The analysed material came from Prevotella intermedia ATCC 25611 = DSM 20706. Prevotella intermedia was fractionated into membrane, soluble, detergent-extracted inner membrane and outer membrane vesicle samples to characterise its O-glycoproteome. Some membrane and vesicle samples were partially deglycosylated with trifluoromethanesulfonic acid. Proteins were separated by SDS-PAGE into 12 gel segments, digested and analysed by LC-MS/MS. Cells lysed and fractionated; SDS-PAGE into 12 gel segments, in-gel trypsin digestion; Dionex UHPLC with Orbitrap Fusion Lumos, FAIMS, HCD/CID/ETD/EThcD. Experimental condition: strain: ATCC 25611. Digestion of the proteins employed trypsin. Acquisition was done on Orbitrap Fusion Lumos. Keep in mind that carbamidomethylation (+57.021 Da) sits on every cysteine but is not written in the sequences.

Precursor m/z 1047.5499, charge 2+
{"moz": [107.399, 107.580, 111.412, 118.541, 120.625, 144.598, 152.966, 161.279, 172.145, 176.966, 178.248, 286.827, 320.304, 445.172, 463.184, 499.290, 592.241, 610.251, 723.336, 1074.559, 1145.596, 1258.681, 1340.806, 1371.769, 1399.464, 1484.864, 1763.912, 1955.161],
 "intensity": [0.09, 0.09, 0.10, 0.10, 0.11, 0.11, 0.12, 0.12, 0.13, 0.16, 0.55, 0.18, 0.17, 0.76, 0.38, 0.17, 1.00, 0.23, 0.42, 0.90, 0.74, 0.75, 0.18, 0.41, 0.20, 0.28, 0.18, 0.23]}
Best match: [Delta:H(2)C(2)]-DGYTFLLIAPFLEVAQDR
ID confidence: 35%
Next best: none
Fragment assignments: 445.172 [b4-18], 463.184 [b4], 592.241 [b5-18], 610.251 [b5], 723.336 [b6], 1074.559 [y9], 1145.596 [y10], 1258.681 [y11], 1371.769 [y12]